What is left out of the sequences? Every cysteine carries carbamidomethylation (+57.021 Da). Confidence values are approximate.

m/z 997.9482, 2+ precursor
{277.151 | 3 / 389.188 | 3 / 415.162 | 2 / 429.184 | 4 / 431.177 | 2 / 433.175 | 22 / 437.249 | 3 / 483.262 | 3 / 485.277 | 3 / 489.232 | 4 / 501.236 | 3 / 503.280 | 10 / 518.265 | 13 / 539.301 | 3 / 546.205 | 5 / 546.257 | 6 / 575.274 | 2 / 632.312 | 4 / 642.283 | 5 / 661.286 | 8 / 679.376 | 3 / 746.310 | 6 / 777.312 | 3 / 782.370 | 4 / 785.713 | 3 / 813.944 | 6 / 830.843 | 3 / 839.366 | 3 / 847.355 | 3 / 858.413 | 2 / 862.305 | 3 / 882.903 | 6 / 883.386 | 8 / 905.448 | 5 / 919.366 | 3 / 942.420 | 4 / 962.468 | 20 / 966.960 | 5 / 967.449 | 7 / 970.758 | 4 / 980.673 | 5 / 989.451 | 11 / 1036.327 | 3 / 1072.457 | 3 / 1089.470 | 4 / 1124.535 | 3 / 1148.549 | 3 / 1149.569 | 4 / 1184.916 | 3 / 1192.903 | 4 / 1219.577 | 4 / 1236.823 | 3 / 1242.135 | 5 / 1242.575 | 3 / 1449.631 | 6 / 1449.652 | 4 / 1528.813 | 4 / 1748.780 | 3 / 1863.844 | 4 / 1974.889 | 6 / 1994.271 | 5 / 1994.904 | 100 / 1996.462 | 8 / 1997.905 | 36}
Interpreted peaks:
ion	m/z
y4	503.280
y7 +CLE	905.448
y8 +G	962.468
y9 +W	1148.549
y10 +A	1219.577
y12 +N[Deamidated]N[Deamidated]	1449.631
y14^2 +DI	839.366
y15^2 +S	882.903
y16 +V	1863.844
b4	433.175
b5 +I	546.257
b6 +N[Deamidated]	661.286
b8 +N[Deamidated]A	847.355
y4-18	485.277
b4-18	415.162
b10-18	1072.457
a5	518.265
precursor-17^2	989.451
internal SDIN[Deamidated]	431.177
Best hit: MVSDIN[Deamidated]N[Deamidated]AWGCLEQVEK
ID confidence: 0.99
Lower-ranked matches: none found
PTMs: deamidation on N6 and deamidation on N7
Chemical formula: C84H131N21O31S2
Precursor mass error: +2.9 ppm
Intensity explained: 31%
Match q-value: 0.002
Species: Homo sapiens
Measured neutral mass: 1993.882 Da
Residues the ladder does not order: C11-E13, Q14-K17

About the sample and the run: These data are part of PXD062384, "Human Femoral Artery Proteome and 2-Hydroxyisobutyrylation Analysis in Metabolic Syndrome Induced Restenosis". Sample from Homo sapiens. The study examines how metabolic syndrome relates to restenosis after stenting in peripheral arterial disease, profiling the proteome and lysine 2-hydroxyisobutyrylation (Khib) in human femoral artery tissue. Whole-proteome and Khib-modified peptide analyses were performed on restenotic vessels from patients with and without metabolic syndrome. Digestion enzyme: trypsin. The measurements were made on timsTOF Pro. Fragments with a clear isotope pattern were recalculated as singly charged ions.